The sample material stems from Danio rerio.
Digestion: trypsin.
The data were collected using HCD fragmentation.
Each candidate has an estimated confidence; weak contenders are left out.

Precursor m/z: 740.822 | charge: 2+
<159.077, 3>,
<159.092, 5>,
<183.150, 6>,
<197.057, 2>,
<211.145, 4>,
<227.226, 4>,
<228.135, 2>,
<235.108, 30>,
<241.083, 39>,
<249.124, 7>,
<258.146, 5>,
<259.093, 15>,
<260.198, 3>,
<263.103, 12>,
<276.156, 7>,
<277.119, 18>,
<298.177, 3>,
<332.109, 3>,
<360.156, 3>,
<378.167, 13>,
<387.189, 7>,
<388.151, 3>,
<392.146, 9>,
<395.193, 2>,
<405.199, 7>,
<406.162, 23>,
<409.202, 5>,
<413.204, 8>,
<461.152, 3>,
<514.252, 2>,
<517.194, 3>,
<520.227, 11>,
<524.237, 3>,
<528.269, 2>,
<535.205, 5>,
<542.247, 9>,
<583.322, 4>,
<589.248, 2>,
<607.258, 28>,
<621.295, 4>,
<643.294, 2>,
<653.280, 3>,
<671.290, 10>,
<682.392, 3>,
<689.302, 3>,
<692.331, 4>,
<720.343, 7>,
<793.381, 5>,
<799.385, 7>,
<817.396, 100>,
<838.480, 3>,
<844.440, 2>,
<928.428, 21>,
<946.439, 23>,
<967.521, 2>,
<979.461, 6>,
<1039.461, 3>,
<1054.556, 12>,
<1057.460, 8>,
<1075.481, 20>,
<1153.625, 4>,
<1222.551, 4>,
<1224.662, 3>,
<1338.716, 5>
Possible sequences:
1) (+42.01)-TDFEEPLSDEEK, high
Explained intensity: 81%; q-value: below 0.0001; Protein: F-actin-capping protein subunit alpha (capza1b, Q6ZM50); Precursor neutral mass: 1479.629 Da; Stretches of unproven order: T1-D2, E11-K12
Explained peaks: [(183.15, "internal-PL-CO"), (211.15, "internal-PL"), (235.11, "internal-DF-CO"), (241.08, "b2-H2O"), (249.12, "internal-FE-CO"), (258.15, "y2-H2O"), (259.09, "b2"), (263.10, "internal-DF"), (276.16, "y2"), (277.12, "internal-FE"), (298.18, "internal-PLS"), (332.11, "internal-SDE"), (378.17, "a3"), (387.19, "y3-H2O"), (388.15, "b3-H2O"), (392.15, "internal-DFE"), (405.20, "y3"), (406.16, "b3"), (409.20, "y7++"), (413.20, "internal-PLSD"), (461.15, "internal-SDEE"), (517.19, "b4-H2O"), (520.23, "y4"), (535.21, "b4"), (542.25, "internal-PLSDE"), (589.25, "y5-H2O"), (607.26, "y5"), (671.29, "internal-PLSDEE"), (720.34, "y6"), (799.39, "y7-H2O"), (817.40, "y7"), (928.43, "y8-H2O"), (946.44, "y8"), (1075.48, "y9"), (1222.55, "y10")]
Probably mixed in: SAQGALENINAVSEGVVHADLK, 3+, precursor 741.39. Ions: b2 159.08, y2 260.20, y5 583.32, y6 682.39, y8 838.48, y9 967.52, y10 1054.56, y11 1153.63, y12 1224.66